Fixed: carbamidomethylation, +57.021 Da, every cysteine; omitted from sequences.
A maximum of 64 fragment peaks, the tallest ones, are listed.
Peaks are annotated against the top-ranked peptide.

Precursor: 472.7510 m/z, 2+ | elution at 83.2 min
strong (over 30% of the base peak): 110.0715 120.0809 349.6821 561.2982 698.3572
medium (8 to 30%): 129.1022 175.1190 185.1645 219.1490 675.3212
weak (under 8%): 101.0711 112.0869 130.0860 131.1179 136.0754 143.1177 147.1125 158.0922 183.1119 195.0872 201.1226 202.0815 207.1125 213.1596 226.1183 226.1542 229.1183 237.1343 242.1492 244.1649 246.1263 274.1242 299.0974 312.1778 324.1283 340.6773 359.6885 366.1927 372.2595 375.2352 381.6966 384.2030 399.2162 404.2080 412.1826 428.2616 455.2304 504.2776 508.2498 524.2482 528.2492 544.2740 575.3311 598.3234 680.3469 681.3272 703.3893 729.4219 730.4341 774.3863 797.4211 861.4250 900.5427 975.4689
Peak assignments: 175.1190 [y1 +R], 375.2352 [y3 +SL], 504.2776 [y4 +E], 561.2982 [y5 +G], 698.3572 [y6 +H], 349.6821 [y6²⁺], 797.4211 [y7 +V], 399.2162 [y7²⁺], 384.2030 [b3 +FVH], 158.0922 [y1-NH3], 544.2740 [y5-NH3], 680.3469 [y6-H2O], 681.3272 [y6-NH3], 340.6773 [y6-H2O²⁺], 366.1927 [b3-H2O], 219.1490 [a2], 183.1119 [internal-SL-H2O], 195.0872 [internal-HG], 201.1226 [internal-SL], 237.1343 [internal-VH], 324.1283 [internal-HGE], 110.0715 [imm(H)], 112.0869 [imm(R-NH3)], 120.0809 [imm(F)]
Ranking:
1) FVHGESLR (99%)
Mods: none
Calculated monoisotopic mass: 943.4876 Da
Precursor error: -0.1 ppm
Cleavages seen: 6 of 7
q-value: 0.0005
Protein: Long-chain-fatty-acid--CoA ligase 5 (Acsl5, Q8JZR0)
Protein's organism: Mus musculus
Measured neutral mass: 943.487 Da
Peptide ends: one end was not made by the enzyme

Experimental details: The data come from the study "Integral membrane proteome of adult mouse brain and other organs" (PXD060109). Sample from Mus musculus. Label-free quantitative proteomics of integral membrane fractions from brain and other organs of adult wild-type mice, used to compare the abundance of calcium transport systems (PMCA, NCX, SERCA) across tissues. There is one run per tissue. The sample: genotype: wild type; material: intestine; extract: integral membrane fraction (carbonate-extracted); time: adult. The protease used was trypsin.